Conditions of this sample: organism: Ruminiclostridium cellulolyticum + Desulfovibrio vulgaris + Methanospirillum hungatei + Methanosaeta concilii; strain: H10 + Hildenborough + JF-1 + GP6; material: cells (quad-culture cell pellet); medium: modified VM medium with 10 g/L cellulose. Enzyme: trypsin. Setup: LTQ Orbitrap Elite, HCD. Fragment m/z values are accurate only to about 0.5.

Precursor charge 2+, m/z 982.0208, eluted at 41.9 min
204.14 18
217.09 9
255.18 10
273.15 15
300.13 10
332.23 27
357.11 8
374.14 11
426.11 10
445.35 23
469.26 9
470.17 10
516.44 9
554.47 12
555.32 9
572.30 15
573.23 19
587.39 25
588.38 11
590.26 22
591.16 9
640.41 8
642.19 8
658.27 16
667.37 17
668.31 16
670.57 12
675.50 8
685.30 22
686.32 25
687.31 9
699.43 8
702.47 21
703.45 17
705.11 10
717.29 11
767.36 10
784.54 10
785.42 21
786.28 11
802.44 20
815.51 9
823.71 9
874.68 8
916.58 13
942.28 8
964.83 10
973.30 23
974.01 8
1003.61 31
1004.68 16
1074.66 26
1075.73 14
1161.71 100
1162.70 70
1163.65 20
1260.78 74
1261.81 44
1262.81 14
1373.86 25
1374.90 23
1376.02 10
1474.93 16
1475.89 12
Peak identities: 204.14 = y2+ +GK | 332.23 = y3+ +K | 445.35 = y4+ +L | 516.44 = y5+ +A | 587.39 = y6+ +A | 702.47 = y7+ +D | 815.51 = y8+ +L | 916.58 = y9+ +T | 1003.61 = y10+ +S | 1074.66 = y11+ +A | 1161.71 = y12+ +S | 1260.78 = y13+ +V | 1373.86 = y14+ +L | 1474.93 = y15+ +T | 823.71 = y17++ +GN | 217.09 = b2+ +DT | 590.26 = b6+ | 802.44 = b8+ +LV | 300.13 = b3-H2O+ | 357.11 = b4-H2O+ | 572.30 = b6-H2O+ | 573.23 = b6-NH3+ | 685.30 = b7-H2O+ | 686.32 = b7-NH3+ | 785.42 = b8-NH3+ | 973.30 = precursor-H2O++ | 588.38 = y6+ 13C | 591.16 = b6+ 13C | 687.31 = b7-NH3+ 13C | 786.28 = b8-NH3+ 13C | 1004.68 = y10+ 13C | 1075.73 = y11+ 13C | 1162.70 = y12+ 13C | 1261.81 = y13+ 13C | 1374.90 = y14+ 13C | 1475.89 = y15+ 13C
Best candidate: DTTGNTLVSASTLDAALKGK, probability 0.99
Mods: none; Precursor mass error: +0.0 ppm; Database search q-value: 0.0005; Cleavage: one end was not made by the enzyme